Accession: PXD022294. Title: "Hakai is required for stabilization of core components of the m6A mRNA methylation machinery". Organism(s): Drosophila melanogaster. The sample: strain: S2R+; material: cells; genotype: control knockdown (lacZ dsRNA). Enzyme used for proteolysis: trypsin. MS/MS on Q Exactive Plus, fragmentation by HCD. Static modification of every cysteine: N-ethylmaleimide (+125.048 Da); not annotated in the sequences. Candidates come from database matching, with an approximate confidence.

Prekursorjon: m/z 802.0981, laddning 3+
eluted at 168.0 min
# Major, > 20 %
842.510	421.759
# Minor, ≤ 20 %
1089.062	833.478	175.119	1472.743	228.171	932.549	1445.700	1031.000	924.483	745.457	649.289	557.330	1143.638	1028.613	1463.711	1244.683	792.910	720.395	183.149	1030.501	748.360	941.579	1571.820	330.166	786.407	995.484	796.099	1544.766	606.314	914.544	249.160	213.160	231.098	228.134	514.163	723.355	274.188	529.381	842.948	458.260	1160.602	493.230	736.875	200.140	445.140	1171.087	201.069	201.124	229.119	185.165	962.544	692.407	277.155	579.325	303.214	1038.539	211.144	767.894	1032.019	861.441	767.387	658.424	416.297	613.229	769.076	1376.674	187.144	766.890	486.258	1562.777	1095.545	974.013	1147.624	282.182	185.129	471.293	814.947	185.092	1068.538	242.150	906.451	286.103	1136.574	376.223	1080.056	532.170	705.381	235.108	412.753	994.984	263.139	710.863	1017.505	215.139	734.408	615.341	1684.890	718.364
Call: VKTEVYIVCTDSVPSEILKR
Match confidence: near certain
Mods: only the fixed ones; Elemental formula: C107H178N26O34S; Mass error: +0.2 ppm; Explained intensity: 76%; Cleavages seen: 19 of 19; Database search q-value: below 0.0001
Peak labels: {"y1": 175.119, "internal PS": 185.092, "internal IV-CO": 185.165, "y3-NH3^2": 200.140, "internal EV-CO": 201.124, "b2-NH3": 211.144, "internal IV": 213.160, "b2": 228.171, "internal EV": 229.119, "internal TE": 231.098, "internal YI-CO": 249.160, "internal VY": 263.139, "internal YI": 277.155, "y2": 303.214, "internal TEV": 330.166, "internal VYI": 376.223, "y7-H2O^2": 412.753, "y3": 416.297, "y7^2": 421.759, "internal CTD": 445.140, "b4": 458.260, "y8^2": 471.293, "internal TEVY": 493.230, "y4": 529.381, "internal CTDS": 532.170, "b5": 557.330, "y5": 658.424, "b6": 720.395, "b12-H2O^2": 723.355, "y12^2": 736.875, "y6": 745.457, "y19^3": 769.076, "y13^2": 786.407, "precursor-H2O^3": 796.099, "b7": 833.478, "y7": 842.510, "y14^2": 842.948, "b8-H2O": 914.544, "y15^2": 924.483, "b8": 932.549, "y8": 941.579, "y16^2": 974.013, "y9": 1028.613, "y17^2": 1038.539, "y18-H2O^2": 1080.056, "y18^2": 1089.062, "y10": 1143.638, "b9": 1160.602, "y11": 1244.683, "b11": 1376.674, "b12-H2O": 1445.700, "b12": 1463.711, "y12": 1472.743, "b13-H2O": 1544.766, "b13": 1562.777, "y13": 1571.820, "y14": 1684.890}